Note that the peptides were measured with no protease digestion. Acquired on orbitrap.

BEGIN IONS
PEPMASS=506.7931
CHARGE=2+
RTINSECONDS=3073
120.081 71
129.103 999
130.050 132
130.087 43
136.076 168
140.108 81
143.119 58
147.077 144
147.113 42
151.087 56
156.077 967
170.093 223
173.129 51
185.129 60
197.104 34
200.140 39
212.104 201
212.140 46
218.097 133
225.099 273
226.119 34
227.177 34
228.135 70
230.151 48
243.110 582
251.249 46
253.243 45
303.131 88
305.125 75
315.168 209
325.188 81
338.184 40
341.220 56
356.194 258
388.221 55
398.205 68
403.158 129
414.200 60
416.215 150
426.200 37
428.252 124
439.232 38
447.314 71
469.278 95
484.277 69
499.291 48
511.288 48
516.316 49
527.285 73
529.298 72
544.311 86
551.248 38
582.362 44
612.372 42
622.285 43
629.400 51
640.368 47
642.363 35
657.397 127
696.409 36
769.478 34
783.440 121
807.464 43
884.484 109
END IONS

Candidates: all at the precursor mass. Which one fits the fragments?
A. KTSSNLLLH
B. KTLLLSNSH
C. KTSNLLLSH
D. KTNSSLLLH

C, which is KTSNLLLSH. The b and y ion matches total 5 for A, 5 for B, 11 for C and 5 for D.

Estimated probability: 99%
Identified fragments: y1+ (156.077), internal NL-CO (200.140), b2-H2O+ (212.140), y2-H2O+ (225.099), internal LL (227.177), internal NL (228.135), b2+ (230.151), y2+ (243.110), internal TSN (303.131), internal SNL (315.168), y3-H2O+ (338.184), internal NLL (341.220), y3+ (356.194), b4-NH3+ (414.200), internal TSNL (416.215), internal SNLL (428.252), y4+ (469.278), a5+ (516.316), b5-NH3+ (527.285), b5+ (544.311), y5+ (582.362), a6+ (629.400), b6-NH3+ (640.368), b6+ (657.397), y6+ (696.409), y7+ (783.440), y8+ (884.484)